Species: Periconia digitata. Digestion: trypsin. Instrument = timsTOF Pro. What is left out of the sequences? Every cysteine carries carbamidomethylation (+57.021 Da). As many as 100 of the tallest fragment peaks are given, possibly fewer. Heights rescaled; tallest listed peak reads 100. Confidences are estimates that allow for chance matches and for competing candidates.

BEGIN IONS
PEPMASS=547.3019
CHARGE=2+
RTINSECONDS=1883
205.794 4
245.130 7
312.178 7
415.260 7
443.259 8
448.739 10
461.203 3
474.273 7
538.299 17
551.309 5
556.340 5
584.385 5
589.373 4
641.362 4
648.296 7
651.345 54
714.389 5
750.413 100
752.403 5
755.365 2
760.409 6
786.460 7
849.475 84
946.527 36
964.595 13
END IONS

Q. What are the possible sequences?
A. FPVVLEYAR, probability 99%

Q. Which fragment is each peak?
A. 245.130 -> b2, 443.259 -> b4, 538.299 -> p-H2O++, 556.340 -> b5, 651.345 -> y5, 750.413 -> y6, 849.475 -> y7, 946.527 -> y8